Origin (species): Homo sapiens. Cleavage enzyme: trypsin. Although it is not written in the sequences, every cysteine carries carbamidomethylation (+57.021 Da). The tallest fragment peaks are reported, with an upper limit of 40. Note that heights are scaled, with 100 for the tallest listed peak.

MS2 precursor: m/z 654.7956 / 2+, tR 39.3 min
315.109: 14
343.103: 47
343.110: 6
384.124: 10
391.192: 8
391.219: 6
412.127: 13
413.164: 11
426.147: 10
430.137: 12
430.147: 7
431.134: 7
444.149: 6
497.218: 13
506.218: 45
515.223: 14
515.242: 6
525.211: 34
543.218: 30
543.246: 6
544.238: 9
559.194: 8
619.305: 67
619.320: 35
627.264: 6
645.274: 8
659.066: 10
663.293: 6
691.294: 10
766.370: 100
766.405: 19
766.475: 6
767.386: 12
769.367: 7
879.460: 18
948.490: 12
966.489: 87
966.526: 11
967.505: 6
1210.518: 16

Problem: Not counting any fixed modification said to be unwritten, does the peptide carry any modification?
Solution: Yes. Modification entry: phosphorylation on Y2.

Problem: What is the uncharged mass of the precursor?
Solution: The value is 1307.577 Da, the product of (m/z − 1.00728) and 2.

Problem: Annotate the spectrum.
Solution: a2+ (315.11), b2+ (343.10), y3+ (391.19), b3-H2O+ (412.13), b3+ (430.14), int. Y(ph)SL (444.15), y4+ (506.22), a4+ (515.22), b4-H2O+ (525.21), b4+ (543.22), y5+ (619.31), y6+ (766.37), y7+ (879.46), y8-H2O+ (948.49), y8+ (966.49)

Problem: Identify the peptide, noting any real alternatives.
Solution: VY(ph)SLFLDESR
P(correct): 99%

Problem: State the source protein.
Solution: RuvB-like 2 (RUVBL2, Q9Y230), residues 429 to 438.

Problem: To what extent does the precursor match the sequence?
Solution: The theoretical value, m/z 654.7972, yields a relative error of -2.5 ppm.

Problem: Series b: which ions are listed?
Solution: b2, b3 and b4.

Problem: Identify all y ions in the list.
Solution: y3, y4, y5, y6, y7 and y8.